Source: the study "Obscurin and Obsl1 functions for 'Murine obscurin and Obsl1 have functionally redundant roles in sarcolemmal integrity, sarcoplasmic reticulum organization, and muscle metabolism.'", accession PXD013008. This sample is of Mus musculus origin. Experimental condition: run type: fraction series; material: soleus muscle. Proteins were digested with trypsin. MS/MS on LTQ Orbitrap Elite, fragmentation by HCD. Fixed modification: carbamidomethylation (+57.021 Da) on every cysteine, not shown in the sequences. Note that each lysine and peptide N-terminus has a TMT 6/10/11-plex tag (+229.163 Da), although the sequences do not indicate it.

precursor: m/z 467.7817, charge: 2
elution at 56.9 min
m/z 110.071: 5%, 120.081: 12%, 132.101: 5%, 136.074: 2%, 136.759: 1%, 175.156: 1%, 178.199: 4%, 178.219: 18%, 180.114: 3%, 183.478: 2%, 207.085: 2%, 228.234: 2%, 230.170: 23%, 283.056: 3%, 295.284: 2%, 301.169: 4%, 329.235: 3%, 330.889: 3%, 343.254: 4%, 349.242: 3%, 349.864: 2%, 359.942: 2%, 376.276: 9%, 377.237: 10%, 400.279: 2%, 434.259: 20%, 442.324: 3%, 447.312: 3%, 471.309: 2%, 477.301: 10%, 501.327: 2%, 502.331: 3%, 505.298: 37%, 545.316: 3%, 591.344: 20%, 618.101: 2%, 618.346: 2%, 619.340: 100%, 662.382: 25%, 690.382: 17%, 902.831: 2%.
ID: FGANAIL - 0.98
Modifications: only the fixed ones; Precursor error: +0.2 ppm; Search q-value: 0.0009; Stretches of unproven order: none
Fragment ions:
  120.081 immonium F
  132.101 y1+
  230.170 cleaved tag
  349.242 a1+
  377.237 b1+
  434.259 b2+
  477.301 a3+
  505.298 b3+
  591.344 a4+
  619.340 b4+
  662.382 a5+
  690.382 b5+